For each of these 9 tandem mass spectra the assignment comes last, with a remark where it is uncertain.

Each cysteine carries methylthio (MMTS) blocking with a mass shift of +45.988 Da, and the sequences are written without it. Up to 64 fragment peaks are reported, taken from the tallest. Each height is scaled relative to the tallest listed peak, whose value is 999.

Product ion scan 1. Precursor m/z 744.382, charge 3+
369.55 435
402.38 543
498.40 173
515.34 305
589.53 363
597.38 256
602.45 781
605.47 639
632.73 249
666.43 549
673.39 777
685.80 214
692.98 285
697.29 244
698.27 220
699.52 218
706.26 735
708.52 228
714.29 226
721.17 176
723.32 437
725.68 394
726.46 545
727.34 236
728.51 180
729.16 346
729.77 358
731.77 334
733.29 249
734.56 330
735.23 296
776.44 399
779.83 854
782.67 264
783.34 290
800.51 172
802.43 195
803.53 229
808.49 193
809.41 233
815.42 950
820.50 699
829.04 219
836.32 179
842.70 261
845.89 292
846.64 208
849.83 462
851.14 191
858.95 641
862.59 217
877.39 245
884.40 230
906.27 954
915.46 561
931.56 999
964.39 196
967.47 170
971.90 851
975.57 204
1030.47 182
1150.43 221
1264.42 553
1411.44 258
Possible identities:
1) IPFM(ox)TGITSGEGGFFASIINR (strong)
Calculated monoisotopic mass: 2230.1092 Da
Assignments:
b16++	815.42
b15++	779.83
b19++	971.90
y5	602.45
y6	673.39
b14++	706.26
y7	820.50
b17++	858.95
b18++	915.46
y3	402.38
b7	776.44
y4	515.34
b13++	632.73
b8	877.39
y7-NH3	803.53
b11	1150.43
b9	964.39
y7-H2O	802.43
y4-NH3	498.40
y8	967.47

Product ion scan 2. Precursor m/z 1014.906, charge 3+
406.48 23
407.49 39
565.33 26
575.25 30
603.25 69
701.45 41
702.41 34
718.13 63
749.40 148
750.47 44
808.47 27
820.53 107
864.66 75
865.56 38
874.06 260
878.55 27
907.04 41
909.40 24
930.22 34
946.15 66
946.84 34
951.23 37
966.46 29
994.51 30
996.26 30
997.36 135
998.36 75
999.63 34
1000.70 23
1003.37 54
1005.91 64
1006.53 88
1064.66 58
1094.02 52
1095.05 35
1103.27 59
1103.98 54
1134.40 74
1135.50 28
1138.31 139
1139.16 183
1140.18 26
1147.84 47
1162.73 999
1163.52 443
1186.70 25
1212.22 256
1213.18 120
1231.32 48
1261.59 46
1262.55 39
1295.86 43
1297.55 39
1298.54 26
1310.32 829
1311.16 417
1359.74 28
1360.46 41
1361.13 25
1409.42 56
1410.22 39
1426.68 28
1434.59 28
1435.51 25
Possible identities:
1) QPVVPVVPVTPAPEVVHYQSVAPSPPPVR (strong)
Calculated monoisotopic mass: 3041.6702 Da
Assignments:
y22++	1162.73
y25++	1310.32
y23++	1212.22
y7	749.40
y8	820.53
y10	1006.53
y20++	1064.66
y27++	1409.42
b22++	1147.84
y7 13C	750.47
b7-H2O	701.45
y12	1297.55
b10-NH3	999.63
y26++	1359.74
y5	565.33
y12 13C	1298.54
b10-NH3 13C	1000.70

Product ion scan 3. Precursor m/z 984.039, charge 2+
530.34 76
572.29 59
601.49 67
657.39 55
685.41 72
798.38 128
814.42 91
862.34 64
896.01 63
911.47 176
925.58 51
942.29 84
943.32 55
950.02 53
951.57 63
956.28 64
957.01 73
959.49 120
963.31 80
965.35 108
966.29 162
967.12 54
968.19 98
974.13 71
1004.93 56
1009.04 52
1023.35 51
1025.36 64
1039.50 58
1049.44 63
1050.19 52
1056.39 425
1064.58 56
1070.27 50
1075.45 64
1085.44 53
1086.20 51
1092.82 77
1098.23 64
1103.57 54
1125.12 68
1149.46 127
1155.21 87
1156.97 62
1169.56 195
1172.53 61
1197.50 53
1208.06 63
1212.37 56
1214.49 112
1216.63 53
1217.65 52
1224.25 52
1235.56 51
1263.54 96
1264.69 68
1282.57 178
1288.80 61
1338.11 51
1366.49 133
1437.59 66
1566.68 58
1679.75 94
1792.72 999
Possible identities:
1) DDIDIILINQNVAELIR (strong)
Calculated monoisotopic mass: 1966.0735 Da
Assignments:
b16	1792.72
y9	1056.39
y10	1169.56
y11	1282.57
b8	911.47
b12	1366.49
b7	798.38
b15	1679.75
y7	814.42
y8	942.29
y4	530.34
b6	685.41
b13	1437.59
b9	1025.36
b5	572.29
b14	1566.68
y9-NH3	1039.50
y8 13C	943.32

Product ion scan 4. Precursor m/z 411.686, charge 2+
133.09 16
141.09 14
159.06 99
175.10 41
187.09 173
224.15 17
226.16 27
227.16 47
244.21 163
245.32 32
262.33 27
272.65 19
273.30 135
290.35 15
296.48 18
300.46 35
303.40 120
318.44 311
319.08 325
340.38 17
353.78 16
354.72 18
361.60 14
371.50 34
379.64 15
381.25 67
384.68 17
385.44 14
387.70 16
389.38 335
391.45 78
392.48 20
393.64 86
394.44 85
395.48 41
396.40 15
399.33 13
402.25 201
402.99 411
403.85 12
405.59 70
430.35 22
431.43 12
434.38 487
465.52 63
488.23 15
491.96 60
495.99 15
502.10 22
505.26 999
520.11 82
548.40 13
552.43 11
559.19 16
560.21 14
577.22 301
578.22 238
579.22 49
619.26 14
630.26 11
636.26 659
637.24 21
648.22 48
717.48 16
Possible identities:
1) DAMAMQR (strong)
Calculated monoisotopic mass: 821.3524 Da
Assignments:
y4	505.26
y5	636.26
y3	434.38
p-H2O++	402.99
b4	389.38
y5++	319.08
b2	187.09
y2	303.40
a2	159.06
b5	520.11
b6	648.22
y1	175.10
b5-H2O	502.10
y5 13C	637.24

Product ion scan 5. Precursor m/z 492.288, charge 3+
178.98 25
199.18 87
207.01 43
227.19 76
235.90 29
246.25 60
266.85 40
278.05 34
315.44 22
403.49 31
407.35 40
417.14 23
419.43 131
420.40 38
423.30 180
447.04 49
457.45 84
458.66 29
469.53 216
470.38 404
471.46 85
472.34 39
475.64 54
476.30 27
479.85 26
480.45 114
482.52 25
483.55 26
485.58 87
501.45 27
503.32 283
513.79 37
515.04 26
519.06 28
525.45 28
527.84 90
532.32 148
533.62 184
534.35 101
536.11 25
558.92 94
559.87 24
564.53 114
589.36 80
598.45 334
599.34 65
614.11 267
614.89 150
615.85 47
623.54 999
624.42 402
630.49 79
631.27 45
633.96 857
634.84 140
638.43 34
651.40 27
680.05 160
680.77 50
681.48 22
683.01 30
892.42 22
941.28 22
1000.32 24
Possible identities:
1) AQLRPAPASLPTPR (moderate)
Assignments:
y4	470.38
b10++	503.32
b4	469.53
y4 13C	471.46
y12++	638.43
b8++	403.49
b9	892.42

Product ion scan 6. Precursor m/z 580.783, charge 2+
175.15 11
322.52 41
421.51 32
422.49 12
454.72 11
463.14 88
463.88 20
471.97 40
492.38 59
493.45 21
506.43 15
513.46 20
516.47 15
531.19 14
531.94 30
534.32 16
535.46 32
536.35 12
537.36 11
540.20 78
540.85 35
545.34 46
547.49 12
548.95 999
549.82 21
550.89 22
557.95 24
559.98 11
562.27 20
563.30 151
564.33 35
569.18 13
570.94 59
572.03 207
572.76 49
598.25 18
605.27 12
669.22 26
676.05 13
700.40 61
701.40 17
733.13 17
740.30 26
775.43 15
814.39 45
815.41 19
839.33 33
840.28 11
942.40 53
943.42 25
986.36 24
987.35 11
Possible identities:
1) AM(ox)QNHAAVFR (very strong)
Calculated monoisotopic mass: 1159.5557 Da
Assignments:
p-H2O++	572.03
y5	563.30
y8-NH3++ or y8-H2O++	463.14
y6	700.40
y4	492.38
y8	942.40
y7	814.39
y8++	471.97
y5 13C	564.33
b8	839.33
b6	669.22
b7	740.30
y8 13C	943.42
b9	986.36
y4 13C	493.45
y7 13C	815.41
b5	598.25
y6 13C	701.40
b8 13C	840.28
b9 13C	987.35

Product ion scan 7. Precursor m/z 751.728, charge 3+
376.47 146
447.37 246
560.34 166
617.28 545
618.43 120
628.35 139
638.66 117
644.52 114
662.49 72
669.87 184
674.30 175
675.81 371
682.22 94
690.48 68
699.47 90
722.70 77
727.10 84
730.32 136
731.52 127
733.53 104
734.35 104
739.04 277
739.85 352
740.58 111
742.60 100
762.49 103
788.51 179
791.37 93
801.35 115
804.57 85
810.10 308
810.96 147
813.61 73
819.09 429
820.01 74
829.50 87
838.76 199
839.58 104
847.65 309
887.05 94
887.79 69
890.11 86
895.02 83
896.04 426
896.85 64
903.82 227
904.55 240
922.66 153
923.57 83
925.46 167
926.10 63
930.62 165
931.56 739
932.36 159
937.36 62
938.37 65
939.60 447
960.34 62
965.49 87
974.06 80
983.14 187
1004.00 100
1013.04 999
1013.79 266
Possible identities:
1) ATNSIHSLIEQEEALGIASNR (strong)
Calculated monoisotopic mass: 2252.1397 Da
Assignments:
y6	617.28
b18++	939.60
b15++	819.09
b16++	847.65
b15-H2O++	810.10
y4	447.37
b19++	983.14
y5	560.34
y9	930.62
y7	730.32
y6 13C	618.43
y8	801.35
b14++	762.49
b13++	727.10
b12++	662.49
b9	937.36

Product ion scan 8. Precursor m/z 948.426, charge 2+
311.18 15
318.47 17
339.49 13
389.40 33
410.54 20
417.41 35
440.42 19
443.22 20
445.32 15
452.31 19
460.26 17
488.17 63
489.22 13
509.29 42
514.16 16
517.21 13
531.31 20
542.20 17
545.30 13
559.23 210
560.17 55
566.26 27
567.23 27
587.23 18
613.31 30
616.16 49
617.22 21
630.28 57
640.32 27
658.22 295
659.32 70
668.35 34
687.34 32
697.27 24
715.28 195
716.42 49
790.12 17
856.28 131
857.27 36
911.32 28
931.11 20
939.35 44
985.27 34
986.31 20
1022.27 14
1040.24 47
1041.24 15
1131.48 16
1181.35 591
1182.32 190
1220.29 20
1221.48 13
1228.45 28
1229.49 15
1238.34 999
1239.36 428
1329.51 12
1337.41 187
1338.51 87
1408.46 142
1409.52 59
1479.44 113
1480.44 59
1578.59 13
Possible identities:
1) CPAVAAVGPVEGMTDYNR (very strong)
Calculated monoisotopic mass: 1894.8376 Da
Assignments:
y11	1238.34
y10	1181.35
y11 13C	1239.36
b7	658.22
b6	559.23
b8	715.28
y10 13C	1182.32
y12	1337.41
y13	1408.46
y7	856.28
y14	1479.44
y12 13C	1338.51
b7 13C	659.32
b5	488.17
y13 13C	1409.52
y14 13C	1480.44
a7	630.28
b6 13C	560.17
b8 13C	716.42
b11	1040.24
p-H2O++	939.35
y7 13C	857.27
y5	668.35
y8	985.27
a8	687.34
b13	1228.45
b10	911.32
y4	567.23
b7-H2O	640.32
b8-H2O	697.27
a6	531.31
y8 13C	986.31
b11 13C	1041.24
b13 13C	1229.49
b5 13C	489.22
b14	1329.51

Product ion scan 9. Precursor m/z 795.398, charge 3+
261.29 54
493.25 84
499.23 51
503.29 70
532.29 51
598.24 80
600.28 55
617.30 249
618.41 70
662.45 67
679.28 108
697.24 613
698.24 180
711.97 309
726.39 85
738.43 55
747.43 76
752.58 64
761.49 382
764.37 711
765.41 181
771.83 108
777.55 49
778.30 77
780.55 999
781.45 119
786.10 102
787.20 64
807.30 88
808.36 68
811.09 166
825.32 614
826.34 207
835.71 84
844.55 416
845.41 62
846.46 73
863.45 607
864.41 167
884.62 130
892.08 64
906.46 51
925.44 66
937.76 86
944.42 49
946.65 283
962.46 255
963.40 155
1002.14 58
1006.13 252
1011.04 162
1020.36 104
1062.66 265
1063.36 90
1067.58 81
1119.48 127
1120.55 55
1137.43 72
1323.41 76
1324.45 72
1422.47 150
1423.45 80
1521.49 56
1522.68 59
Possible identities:
1) SYIEGFQPSQADVVVFNELNK (very strong)
Calculated monoisotopic mass: 2383.1696 Da
Assignments:
y14++	780.55
y6	764.37
b7	825.32
b6	697.24
y7	863.45
y15++	844.55
b14++	761.49
b13++	711.97
y17++	946.65
b19++	1062.66
y8	962.46
b18++	1006.13
y5	617.30
b7 13C	826.34
y6 13C	765.41
b6 13C	698.24
y7 13C	864.41
b15++	811.09
y18++	1011.04
y8 13C	963.40
b13	1422.47
b16++	884.62
b20++ or b10-H2O	1119.48
y14-NH3++ or y14-H2O++	771.83
b6-H2O or y12-H2O++	679.28
b7-H2O	807.30
b4	493.25
y19++	1067.58
b13 13C	1423.45
b12	1323.41
y7-NH3	846.46
b12 13C	1324.45
b10	1137.43
y5 13C	618.41
y4	503.29
b12++	662.45
y18-H2O++	1002.14
y5-NH3	600.28
b5-H2O	532.29
y8-H2O	944.42

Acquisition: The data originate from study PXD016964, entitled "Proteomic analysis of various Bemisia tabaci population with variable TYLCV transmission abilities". Origin (species): Bemisia tabaci. Recorded for this sample: material: whole adult insects; medium: cotton seedlings. The proteins had been digested by trypsin. The measurements were made on LTQ Orbitrap Velos. Fragment tolerance: 0.5 m/z.